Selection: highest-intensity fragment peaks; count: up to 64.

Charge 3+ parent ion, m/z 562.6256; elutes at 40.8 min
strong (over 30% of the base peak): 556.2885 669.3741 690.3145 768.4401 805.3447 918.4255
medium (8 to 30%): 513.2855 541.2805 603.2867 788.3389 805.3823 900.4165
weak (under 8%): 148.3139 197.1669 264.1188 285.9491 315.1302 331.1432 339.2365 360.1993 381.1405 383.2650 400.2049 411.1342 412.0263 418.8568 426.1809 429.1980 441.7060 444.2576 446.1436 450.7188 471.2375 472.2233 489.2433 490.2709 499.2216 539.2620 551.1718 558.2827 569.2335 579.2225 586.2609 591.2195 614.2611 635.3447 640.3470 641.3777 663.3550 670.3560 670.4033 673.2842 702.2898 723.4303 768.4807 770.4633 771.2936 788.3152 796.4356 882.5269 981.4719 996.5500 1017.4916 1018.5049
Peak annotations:
int(EQG)	315.1302
int(C[Carbamidomethyl]GL)	331.1432
y3	360.1993
int(GLLV)	383.2650
b4-NH3	426.1809
y8-H2O²⁺	450.7188
y4-H2O	471.2375
y4	489.2433
b9-NH3²⁺	490.2709
b5-NH3	539.2620
int(PC[Carbamidomethyl]GLL)	541.2805
b5	556.2885
y5-NH3	586.2609
y5	603.2867
int(PC[Carbamidomethyl]GLLV)	640.3470
a6	641.3777
b6	669.3741
y6-NH3	673.2842
y6	690.3145
b7	768.4401
y7-NH3	788.3152
y7	805.3447
y8-H2O	900.4165
y8	918.4255
b9	996.5500
y9	1017.4916
Proposed peptides:
  KPC[Carbamidomethyl]GLLVLDSNEQGR: 99%
Modified residues: carbamidomethylation on C3 | Molecular formula: C70H120N22O24S | Intensity explained: 71% | Bonds covered: 8 of 14 | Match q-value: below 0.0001 | Observed mass: 1684.855 Da | Residues the ladder does not order: K1-L5, Q13-R15

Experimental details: The proteins underwent trypsin digestion. The measurements were made on timsTOF Pro.